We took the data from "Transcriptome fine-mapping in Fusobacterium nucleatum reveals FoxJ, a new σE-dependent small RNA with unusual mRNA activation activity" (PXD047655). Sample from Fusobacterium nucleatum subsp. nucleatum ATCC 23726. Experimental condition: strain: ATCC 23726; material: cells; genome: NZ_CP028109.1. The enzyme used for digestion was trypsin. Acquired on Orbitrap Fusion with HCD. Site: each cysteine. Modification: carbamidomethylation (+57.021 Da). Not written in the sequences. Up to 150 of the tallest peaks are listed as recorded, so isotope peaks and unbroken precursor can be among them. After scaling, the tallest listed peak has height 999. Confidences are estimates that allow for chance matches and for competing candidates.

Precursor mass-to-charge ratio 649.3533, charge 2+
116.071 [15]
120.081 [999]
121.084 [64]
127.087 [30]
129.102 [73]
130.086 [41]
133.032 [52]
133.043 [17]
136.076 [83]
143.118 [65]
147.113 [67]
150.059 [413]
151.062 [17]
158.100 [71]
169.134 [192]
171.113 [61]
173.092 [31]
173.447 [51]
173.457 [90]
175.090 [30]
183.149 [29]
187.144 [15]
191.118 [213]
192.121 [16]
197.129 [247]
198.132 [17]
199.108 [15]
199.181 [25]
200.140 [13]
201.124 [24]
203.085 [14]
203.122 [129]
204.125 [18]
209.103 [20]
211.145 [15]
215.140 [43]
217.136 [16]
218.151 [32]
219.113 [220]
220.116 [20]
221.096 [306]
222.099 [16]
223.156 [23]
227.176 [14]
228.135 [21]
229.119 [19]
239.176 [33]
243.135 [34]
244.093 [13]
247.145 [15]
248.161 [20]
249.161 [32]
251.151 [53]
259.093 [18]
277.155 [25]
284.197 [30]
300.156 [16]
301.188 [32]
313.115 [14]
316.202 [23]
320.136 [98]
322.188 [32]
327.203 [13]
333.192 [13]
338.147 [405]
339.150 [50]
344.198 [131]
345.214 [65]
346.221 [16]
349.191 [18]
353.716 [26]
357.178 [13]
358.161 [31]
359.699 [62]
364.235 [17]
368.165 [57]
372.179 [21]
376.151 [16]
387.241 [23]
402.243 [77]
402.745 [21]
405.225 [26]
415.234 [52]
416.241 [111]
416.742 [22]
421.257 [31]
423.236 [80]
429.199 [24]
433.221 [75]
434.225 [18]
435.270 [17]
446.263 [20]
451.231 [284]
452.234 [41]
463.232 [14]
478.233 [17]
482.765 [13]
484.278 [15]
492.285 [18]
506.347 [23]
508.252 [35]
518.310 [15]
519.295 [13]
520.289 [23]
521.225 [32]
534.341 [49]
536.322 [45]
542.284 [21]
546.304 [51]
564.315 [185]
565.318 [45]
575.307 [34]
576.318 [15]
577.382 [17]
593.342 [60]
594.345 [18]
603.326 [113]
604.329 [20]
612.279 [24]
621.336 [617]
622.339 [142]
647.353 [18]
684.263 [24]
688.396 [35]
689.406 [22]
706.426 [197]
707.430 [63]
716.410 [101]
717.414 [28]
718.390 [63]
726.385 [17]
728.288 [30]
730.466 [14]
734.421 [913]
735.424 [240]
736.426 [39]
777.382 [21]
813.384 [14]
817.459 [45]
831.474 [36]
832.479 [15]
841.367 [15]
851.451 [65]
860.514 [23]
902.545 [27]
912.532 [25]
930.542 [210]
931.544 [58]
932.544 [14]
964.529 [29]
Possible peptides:
- EAHLLGIPVFAM: 99%
Formula: C61H96N14O15S
Monoisotopic mass: 1296.6900 Da
Precursor mass error: +1.6 ppm
Matched intensity: 76%
Cleavages seen: 9 of 11
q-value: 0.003
Protein: Small ribosomal subunit protein uS2 (rpsB, Q8RIH7)
Location: 176-187
Peaks accounted for: y1 150.059, y2 221.096, y3 368.165, b3 338.147, b4 451.231, b5 564.315, b6 621.336, b7 734.421, b8 831.474, b8 2+ 416.241, b9 930.542, y2-H2O 203.085, b3-H2O 320.136, b4-H2O 433.221, b5-H2O 546.304, b6-H2O 603.326, b7-H2O 716.410, b9-H2O 912.532, a2 173.092, a4 423.236, a5 536.322, a6 593.342, a7 706.426, a9 902.545, LG-CO internal 143.118, PV-CO internal 169.134, LG internal 171.113, IP-CO internal 183.149, FA-CO internal 191.118, PV internal 197.129, LL-CO internal 199.181, AH internal 209.103, IP internal 211.145, FA internal 219.113, HL-CO internal 223.156, LL internal 227.176, VF internal 247.145, HL internal 251.151, LLG internal 284.197, AHL internal 322.188, PVF internal 344.198, HLL internal 364.235, PVFA internal 415.234, HLLG internal 421.257, AHLL internal 435.270, imm(F) 120.081, imm(F) M+1 121.084, y1 M+1 151.062, FA-CO internal M+1 192.121, PV internal M+1 198.132, FA internal M+1 220.116, y2 M+1 222.099, b3 M+1 339.150, b8 2+ M+1 416.742, b4-H2O M+1 434.225, b4 M+1 452.234, b5 M+1 565.318, a6 M+1 594.345, b6-H2O M+1 604.329, b6 M+1 622.339, a7 M+1 707.430, b7-H2O M+1 717.414, b7 M+1 735.424, b7 M+2 736.426, b8 M+1 832.479, b9 M+1 931.544, b9 M+2 932.544